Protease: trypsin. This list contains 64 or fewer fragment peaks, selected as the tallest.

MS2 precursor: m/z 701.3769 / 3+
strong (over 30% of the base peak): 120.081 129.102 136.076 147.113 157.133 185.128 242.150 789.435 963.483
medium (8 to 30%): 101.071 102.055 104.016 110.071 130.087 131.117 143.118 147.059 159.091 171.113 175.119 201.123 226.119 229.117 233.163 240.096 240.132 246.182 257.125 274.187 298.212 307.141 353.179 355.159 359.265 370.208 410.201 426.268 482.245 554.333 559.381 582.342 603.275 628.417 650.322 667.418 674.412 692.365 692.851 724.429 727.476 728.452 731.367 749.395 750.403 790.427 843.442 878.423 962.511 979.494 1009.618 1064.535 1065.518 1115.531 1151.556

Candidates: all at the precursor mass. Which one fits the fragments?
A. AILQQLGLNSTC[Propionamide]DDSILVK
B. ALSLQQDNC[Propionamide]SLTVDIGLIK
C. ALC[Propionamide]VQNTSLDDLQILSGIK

A, AILQQLGLNSTC[Propionamide]DDSILVK.

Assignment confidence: probable
Identified fragments: 101.071 Q immonium, 129.102 y1-H2O, 130.087 y1-NH3, 147.113 y1, 157.133 a2, 185.128 b2, 246.182 y2, 298.212 b3, 359.265 y3, 370.208 internal-LQQ, 426.268 b4, 482.245 y8 2+, 554.333 b5, 559.381 y5, 667.418 b6, 674.412 y6, 724.429 b7, 789.435 y7, 963.483 y8, 1064.535 y9, 1151.556 y10